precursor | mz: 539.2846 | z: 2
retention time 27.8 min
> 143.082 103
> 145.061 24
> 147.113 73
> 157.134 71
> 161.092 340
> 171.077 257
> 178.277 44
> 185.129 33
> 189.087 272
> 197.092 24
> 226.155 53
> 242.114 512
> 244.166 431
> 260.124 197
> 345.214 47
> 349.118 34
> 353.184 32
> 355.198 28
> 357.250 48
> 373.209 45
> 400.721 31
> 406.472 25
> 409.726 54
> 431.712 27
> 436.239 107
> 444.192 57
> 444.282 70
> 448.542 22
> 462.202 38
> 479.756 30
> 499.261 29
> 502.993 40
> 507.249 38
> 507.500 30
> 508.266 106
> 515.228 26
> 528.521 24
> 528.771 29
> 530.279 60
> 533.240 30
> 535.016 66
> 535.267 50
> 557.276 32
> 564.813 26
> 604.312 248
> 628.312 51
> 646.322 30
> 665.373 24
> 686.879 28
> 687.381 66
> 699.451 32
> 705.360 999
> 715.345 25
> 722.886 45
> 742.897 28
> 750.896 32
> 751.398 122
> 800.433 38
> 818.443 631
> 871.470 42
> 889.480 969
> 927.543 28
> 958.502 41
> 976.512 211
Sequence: TSALTC[Carbamidomethyl]SLPK (0.99)
Modified residues: carbamidomethylation on C6; Formula: C45H80N12O16S; Theoretical neutral mass: 1076.5536 Da; Explained intensity: 82%; Backbone bonds with an ion: 9 of 9; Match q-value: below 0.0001; Residues whose order the peaks leave open: none
Identified fragments: 705.360 (y6+), 889.480 (y8+), 818.443 (y7+), 242.114 (b3-H2O+), 244.166 (y2+), 161.092 (a2+), 189.087 (b2+), 171.077 (b2-H2O+), 604.312 (y5+), 976.512 (y9+), 260.124 (b3+), 436.239 (y8-H2O++), 147.113 (y1+), 157.134 (internal-AL-CO), 444.282 (y4+), 530.279 (precursor-H2O++), 409.726 (y7++), 226.155 (y2-H2O+), 357.250 (y3+), 345.214 (a4+), 373.209 (b4+), 871.470 (y8-H2O+), 958.502 (y9-H2O+), 800.433 (y7-H2O+), 462.202 (internal-LTC[Carbamidomethyl]S), 349.118 (internal-TC[Carbamidomethyl]S), 185.129 (internal-AL), 353.184 (y6++), 400.721 (y7-H2O++), 479.756 (y9-H2O++), 355.198 (b4-H2O+)

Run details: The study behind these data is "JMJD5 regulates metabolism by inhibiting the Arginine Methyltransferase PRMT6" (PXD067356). Species listed for the study: Homo sapiens and Mus musculus. Proteins were proteolysed with trypsin. Instrument and fragmentation method: Orbitrap Fusion Lumos, HCD.